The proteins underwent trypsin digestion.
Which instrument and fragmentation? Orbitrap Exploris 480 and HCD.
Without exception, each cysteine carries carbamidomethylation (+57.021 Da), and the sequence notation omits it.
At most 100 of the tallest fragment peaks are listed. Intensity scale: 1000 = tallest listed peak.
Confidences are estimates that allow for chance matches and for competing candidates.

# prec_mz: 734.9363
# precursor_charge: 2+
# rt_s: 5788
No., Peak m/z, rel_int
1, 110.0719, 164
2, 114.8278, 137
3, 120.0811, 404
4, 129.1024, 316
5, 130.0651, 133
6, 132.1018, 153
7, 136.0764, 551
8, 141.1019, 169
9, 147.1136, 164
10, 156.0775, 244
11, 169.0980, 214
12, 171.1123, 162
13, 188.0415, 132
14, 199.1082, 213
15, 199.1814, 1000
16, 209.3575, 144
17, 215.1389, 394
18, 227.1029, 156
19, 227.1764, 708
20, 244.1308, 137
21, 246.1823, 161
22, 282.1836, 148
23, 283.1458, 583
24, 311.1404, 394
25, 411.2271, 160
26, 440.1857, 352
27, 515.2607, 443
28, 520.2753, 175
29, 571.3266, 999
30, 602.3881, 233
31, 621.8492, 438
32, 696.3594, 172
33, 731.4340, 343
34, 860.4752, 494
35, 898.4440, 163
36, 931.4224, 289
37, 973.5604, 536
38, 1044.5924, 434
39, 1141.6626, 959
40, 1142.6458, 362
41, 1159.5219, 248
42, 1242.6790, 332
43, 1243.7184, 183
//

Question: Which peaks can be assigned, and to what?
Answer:
y1-H2O: 129.1024
internal-PA-CO: 141.1019
y1: 147.1136
internal-PA: 169.0980
internal-TP-CO: 171.1123
internal-TP: 199.1082
a2: 199.1814
internal-IT: 215.1389
b2: 227.1764
y2: 246.1823
internal-PAL: 282.1836
internal-PALE: 411.2271
y11^2: 571.3266
y6: 602.3881
y12^2: 621.8492
y7: 731.4340
y8: 860.4752
y9: 973.5604
y10: 1044.5924
y11: 1141.6626

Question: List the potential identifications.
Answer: LITPALEEGVTVVK
Conf.: 99%

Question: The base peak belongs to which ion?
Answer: The ion a2 accounts for m/z 199.1814: the first 2 residues (LI), charge 1+, minus CO.

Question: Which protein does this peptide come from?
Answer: Sucrase-isomaltase, intestinal (si, A0AC58HWA7), residues 1618 to 1631.

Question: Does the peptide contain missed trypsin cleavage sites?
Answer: Zero missed sites.